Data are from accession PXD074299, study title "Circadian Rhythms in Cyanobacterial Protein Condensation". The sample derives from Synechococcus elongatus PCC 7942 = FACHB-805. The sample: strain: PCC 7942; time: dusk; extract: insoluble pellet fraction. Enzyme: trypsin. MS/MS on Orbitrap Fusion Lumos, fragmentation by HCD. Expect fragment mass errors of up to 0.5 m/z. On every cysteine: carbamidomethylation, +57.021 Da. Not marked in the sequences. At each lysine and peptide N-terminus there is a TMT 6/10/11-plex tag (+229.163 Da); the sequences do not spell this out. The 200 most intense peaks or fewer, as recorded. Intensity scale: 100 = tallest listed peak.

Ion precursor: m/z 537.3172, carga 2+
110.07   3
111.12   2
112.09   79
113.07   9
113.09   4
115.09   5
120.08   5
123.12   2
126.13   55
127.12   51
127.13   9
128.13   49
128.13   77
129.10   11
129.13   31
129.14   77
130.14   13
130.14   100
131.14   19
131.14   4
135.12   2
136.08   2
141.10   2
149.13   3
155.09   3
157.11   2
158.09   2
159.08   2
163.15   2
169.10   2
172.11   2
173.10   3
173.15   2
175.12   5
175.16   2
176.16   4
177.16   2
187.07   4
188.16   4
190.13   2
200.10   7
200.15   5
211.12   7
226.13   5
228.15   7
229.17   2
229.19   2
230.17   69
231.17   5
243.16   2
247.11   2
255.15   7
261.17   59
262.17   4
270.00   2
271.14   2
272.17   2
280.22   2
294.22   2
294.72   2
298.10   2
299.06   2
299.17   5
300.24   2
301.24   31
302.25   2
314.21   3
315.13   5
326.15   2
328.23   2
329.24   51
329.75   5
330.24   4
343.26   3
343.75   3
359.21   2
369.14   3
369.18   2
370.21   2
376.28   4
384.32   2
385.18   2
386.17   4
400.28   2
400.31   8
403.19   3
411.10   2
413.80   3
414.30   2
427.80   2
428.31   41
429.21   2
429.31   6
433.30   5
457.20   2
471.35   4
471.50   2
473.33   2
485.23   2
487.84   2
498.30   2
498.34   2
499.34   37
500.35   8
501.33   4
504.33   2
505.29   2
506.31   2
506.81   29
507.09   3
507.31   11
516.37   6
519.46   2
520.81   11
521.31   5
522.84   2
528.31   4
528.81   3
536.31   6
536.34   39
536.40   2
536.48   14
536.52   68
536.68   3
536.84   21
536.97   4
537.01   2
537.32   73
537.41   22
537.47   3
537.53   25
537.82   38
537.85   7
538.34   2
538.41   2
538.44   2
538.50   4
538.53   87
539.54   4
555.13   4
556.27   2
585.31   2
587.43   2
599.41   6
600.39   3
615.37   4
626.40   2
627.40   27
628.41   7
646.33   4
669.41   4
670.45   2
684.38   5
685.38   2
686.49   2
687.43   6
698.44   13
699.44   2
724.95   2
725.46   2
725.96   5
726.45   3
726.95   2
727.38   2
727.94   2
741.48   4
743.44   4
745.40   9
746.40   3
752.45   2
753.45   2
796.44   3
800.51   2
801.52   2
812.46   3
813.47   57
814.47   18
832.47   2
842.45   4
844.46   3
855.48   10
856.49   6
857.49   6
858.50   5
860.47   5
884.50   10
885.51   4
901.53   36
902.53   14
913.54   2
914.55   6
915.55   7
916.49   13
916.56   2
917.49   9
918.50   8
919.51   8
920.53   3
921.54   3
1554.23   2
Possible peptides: unassigned